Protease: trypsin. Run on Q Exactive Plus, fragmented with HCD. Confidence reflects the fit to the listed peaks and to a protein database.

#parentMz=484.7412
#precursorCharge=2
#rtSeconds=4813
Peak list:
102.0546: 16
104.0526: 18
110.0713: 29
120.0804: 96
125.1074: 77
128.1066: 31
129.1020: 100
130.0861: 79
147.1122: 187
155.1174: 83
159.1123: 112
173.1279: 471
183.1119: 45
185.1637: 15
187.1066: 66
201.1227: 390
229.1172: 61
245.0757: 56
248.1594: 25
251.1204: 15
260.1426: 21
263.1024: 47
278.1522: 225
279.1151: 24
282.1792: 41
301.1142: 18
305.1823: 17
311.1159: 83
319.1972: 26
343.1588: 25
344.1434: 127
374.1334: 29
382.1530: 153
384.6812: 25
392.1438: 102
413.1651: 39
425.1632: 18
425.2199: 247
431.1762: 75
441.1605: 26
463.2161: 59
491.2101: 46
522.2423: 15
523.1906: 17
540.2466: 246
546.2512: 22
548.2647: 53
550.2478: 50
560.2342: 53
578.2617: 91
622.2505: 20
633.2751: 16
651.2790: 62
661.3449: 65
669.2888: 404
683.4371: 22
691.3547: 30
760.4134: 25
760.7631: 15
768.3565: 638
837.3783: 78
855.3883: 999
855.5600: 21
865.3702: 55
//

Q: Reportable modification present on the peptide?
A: No, none.

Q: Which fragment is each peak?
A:
imm(E): 102.0546
imm(M): 104.0526
imm(F): 120.0804
y1-H2O: 129.1020
y1-NH3: 130.0861
y1: 147.1122
int. SV-CO: 159.1123
a2: 173.1279
b2-H2O: 183.1119
int. SV: 187.1066
b2: 201.1227
int. VE: 229.1172
int. ED: 245.0757
int. FM-CO: 251.1204
y2-H2O: 260.1426
int. DF: 263.1024
y2: 278.1522
int. FM: 279.1151
b3-H2O: 282.1792
int. VED: 344.1434
int. EDF-H2O: 374.1334
y6++: 384.6812
int. EDF: 392.1438
y3: 425.2199
int. SVED: 431.1762
int. VEDF: 491.2101
y4: 540.2466
y5-H2O: 651.2790
y5: 669.2888
y6: 768.3565
y7-H2O: 837.3783
y7: 855.3883

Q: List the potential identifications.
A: LSVEDFMK
ID confidence: very high, 99%
Alternative assignments: none close

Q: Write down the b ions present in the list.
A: b2.

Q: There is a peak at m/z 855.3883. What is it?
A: Ion y7 is the peak at m/z 855.3883: the last 7 residues (SVEDFMK), charge 1+.

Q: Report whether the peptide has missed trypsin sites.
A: Count: 0.